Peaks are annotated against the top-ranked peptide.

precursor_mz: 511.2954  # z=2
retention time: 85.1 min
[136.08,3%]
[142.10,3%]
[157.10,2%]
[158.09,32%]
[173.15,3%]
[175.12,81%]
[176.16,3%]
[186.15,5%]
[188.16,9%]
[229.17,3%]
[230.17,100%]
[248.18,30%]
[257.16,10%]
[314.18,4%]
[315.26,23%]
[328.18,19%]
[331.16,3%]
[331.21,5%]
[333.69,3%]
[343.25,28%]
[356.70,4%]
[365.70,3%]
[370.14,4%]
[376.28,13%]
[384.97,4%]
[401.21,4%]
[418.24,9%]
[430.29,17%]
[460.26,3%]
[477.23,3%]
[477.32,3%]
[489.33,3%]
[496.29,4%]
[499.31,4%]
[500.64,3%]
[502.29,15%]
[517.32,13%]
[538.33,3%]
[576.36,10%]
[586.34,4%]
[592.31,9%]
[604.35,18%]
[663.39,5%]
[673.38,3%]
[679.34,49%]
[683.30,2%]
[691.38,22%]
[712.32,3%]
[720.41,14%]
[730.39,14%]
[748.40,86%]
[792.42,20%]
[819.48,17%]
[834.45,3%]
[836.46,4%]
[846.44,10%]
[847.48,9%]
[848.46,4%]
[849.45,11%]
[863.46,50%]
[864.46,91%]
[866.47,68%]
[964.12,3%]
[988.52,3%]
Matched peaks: y1 175.12, y3 331.21, y4 418.24, y6 592.31, y7 679.34, b1 343.25, b2 430.29, b3 517.32, b4 604.35, b5 691.38, b6 748.40, b7 847.48, y1-NH3 158.09, y2-NH3 257.16, y3-NH3 314.18, y4-NH3 401.21, b3-H2O 499.31, b4-H2O 586.34, b5-H2O 673.38, b6-H2O 730.39, a1 315.26, a3 489.33, a4 576.36, a5 663.39, a6 720.41, a7 819.48, prec-H2O 2+ 502.29, GV internal 157.10, SSGV internal 331.16, tag ion 230.17
Sequence: (tmt)-LSSSSGVR
Estimated confidence: 0.99
Elemental formula: C39[13C]4H77N12[15N]O15
Calculated monoisotopic mass: 1020.5767 Da
Mass error: -0.4 ppm
Bond coverage: 7 of 7
Protein: Phosphoglucomutase-like protein 5 (PGM5, Q15124)
Protein positions: 509-516
Protein's organism: Homo sapiens

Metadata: Organism: Homo sapiens. Recorded for this sample: material: lung tissue; clinical group: never-smoker lung adenocarcinoma without EGFR or ALK alteration; extract: tryptic peptides, high-pH reversed-phase fraction, global proteome; fraction: 20. Digestion protease: trypsin. Acquisition details: instrument Q Exactive, fragmentation HCD.